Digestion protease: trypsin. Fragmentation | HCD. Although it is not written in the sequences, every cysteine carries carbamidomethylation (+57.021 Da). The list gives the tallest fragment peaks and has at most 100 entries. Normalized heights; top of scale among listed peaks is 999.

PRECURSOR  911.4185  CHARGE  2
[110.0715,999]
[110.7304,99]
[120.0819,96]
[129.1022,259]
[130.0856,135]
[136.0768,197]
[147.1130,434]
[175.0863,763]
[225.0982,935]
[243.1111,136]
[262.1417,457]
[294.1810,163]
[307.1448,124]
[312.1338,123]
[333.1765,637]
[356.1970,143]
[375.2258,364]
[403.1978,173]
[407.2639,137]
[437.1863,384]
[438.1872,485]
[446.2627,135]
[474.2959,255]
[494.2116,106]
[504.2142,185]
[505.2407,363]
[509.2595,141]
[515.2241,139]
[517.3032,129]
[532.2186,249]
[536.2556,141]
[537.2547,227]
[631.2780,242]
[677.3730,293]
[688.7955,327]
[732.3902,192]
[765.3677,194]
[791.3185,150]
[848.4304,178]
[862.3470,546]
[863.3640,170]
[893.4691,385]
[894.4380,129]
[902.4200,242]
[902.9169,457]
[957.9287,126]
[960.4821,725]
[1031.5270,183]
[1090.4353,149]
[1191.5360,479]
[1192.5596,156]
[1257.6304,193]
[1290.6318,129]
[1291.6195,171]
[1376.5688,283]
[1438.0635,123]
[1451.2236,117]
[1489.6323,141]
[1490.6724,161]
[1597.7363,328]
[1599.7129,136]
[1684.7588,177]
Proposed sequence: HSSGYVCAPMTNAIADK - 0.99
Share of listed intensity explained: 57%
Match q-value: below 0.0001
Observed mass: 1820.822 Da
Order not fixed by the main ion series: G4-Y5, P9-M10, T11-N12
Explained peaks: 110.0715 -> immonium H; 129.1022 -> y1-18; 130.0856 -> y1-17; 136.0768 -> immonium Y; 147.1130 -> y1; 225.0982 -> b2; 262.1417 -> y2; 312.1338 -> b3; 333.1765 -> y3; 446.2627 -> y4; 517.3032 -> y5; 532.2186 -> b5; 631.2780 -> b6; 688.7955 -> b13^2+; 732.3902 -> y7; 791.3185 -> b7; 862.3470 -> b8; 902.4200 -> precursor-18^2+; 902.9169 -> precursor-17^2+; 960.4821 -> y9; 1031.5270 -> y10; 1090.4353 -> b10; 1191.5360 -> y11; 1290.6318 -> y12; 1376.5688 -> b13; 1489.6323 -> b14; 1597.7363 -> y15; 1684.7588 -> y16